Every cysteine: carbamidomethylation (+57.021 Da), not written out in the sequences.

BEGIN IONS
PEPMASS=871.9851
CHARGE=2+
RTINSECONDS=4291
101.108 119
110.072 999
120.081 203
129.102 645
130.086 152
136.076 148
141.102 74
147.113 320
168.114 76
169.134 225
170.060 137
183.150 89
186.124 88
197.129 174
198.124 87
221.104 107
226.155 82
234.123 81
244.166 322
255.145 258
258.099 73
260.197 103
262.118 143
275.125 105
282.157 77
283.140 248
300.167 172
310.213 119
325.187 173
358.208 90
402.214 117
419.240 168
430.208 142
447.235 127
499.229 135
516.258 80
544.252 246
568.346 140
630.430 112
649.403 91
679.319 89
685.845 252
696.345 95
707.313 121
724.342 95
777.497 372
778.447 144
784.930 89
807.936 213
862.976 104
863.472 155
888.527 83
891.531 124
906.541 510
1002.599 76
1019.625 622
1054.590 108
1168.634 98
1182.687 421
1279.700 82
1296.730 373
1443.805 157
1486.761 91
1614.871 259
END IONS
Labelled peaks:
147.11 → y1
260.20 → y2
630.43 → y5
777.50 → y6
906.54 → y7
1019.63 → y8
1182.69 → y9
1296.73 → y10
1443.81 → y11
1614.87 → y13
807.94 → y13 2+
186.12 → b2
300.17 → b3
447.24 → b4
724.34 → b6
685.85 → b11 2+
129.10 → y1-H2O
130.09 → y1-NH3
888.53 → y7-H2O
1002.60 → y8-NH3
1279.70 → y10-NH3
168.11 → b2-H2O
282.16 → b3-H2O
283.14 → b3-NH3
430.21 → b4-NH3
544.25 → b5-NH3
707.31 → b6-NH3
101.11 → a1
419.24 → a4
696.35 → a6
862.98 → prec-H2O 2+
863.47 → prec-NH3 2+
234.12 → NF-CO internal
262.12 → NF internal
120.08 → imm F
136.08 → imm Y
Peptide candidates:
#1 KGNFNYIEFTRILK, very strong
Calculated mass: 1741.9515 Da
Intensity explained: 62%
Bonds covered: 12 of 13
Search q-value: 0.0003
Observed mass: 1741.956 Da

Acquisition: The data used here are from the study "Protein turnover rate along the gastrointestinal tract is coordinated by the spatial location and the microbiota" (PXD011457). Origin (species): Mus musculus. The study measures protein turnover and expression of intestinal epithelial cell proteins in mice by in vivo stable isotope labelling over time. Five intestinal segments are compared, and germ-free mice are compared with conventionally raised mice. Proteins were digested with trypsin. Fragmentation = HCD.